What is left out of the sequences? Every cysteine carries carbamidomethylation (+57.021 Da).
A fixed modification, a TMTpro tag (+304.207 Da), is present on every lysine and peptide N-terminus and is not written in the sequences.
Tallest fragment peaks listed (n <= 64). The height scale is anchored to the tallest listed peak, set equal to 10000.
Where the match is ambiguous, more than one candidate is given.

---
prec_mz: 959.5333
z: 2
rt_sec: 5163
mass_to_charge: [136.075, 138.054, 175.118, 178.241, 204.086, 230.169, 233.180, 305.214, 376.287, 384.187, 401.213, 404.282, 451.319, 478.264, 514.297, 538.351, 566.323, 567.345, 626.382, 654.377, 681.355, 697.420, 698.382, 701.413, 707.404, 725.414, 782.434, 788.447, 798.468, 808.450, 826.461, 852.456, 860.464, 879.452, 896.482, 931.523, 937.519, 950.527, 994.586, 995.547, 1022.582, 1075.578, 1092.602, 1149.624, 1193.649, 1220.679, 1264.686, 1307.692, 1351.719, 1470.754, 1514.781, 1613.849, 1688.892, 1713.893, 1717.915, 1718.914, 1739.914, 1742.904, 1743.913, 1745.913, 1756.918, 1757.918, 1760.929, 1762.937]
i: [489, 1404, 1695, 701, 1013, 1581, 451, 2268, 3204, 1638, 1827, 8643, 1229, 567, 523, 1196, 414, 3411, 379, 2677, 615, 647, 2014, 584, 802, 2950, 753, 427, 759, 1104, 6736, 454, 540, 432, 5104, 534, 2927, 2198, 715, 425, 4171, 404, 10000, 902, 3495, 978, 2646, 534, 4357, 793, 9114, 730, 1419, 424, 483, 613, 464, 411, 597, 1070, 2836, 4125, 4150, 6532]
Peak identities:
y1 175.118
y3 401.213
y4 514.297
y6 698.382
y8 896.482
y9 995.547
y10 1092.602
y11 1193.649
y12 1264.686
y13 1351.719
y14 1514.781
b1 404.282
b2 567.345
b3 654.377
b4 725.414
b5 826.461
b7 1022.582
b9 1220.679
y3-NH3 384.187
y6-NH3 681.355
y8-NH3 879.452
y10-NH3 1075.578
b4-H2O 707.404
b5-H2O 808.450
a1 376.287
a3 626.382
a4 697.420
a5 798.468
a7 994.586
precursor-H2O^2 950.527
immonium Y 136.075
whole tag 305.214
Proposed peptides:
  VYSATPVPTPSLPER, 0.99
Modified residues: only the fixed ones
Cleavages seen: 11 of 14
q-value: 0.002
Measured neutral mass: 1917.052 Da
Specificity: one end was not made by the enzyme

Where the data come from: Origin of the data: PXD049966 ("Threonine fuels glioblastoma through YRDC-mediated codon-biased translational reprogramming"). The sample derives from Homo sapiens. Conditions of this sample: strain: GSC456; material: glioblastoma stem cells; health: glioblastoma; fraction: 04. Peptides were generated by digestion with trypsin. Precursors were fragmented using HCD; instrument: Orbitrap Fusion Lumos.